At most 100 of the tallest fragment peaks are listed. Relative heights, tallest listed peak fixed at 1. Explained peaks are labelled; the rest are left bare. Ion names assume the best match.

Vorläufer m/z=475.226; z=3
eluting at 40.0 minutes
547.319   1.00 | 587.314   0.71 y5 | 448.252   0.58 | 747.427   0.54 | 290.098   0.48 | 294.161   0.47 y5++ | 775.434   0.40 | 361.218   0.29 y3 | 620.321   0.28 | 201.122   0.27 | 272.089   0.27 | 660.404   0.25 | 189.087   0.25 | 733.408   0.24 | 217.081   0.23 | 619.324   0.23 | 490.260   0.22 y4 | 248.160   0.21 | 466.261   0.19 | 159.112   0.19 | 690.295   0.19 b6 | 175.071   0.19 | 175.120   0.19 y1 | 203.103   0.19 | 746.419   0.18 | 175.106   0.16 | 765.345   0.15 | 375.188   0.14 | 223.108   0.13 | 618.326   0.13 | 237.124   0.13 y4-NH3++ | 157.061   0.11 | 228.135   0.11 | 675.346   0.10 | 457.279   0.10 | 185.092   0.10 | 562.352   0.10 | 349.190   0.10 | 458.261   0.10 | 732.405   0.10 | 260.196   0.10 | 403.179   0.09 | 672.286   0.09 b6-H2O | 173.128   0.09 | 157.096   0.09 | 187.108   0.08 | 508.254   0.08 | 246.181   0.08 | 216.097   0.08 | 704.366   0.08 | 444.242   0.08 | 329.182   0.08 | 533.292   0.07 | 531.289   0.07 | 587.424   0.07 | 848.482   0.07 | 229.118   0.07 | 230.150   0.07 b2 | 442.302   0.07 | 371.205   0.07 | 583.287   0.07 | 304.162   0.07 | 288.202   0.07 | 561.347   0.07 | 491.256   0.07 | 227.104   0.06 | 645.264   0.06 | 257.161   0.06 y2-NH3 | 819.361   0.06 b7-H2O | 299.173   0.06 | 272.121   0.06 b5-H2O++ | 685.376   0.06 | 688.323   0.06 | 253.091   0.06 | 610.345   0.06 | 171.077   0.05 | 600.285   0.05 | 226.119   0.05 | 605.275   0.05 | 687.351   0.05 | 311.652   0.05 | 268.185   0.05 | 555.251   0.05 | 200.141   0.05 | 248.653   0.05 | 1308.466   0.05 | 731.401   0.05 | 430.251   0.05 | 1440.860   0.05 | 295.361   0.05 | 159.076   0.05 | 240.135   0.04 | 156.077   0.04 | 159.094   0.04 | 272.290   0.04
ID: TKDSEEFPESVR
Est. probability: 0.99
Formula: C60H94N16O24
Calculated monoisotopic mass: 1422.6627 Da
Cleavages seen: 6 of 11
Measured neutral mass: 1422.656 Da
Order not shown by the fragments: T1-K2, D3-E6, S10-V11

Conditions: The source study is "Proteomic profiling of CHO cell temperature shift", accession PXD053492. The material is from Cricetulus griseus. Experimental condition: strain: CHO-K1 (monoclonal antibody producing); material: cells; medium: SFM-II; treatment: temperature shift to 31 °C. The protease here was trypsin. Instrument: Orbitrap Eclipse; fragmentation: HCD.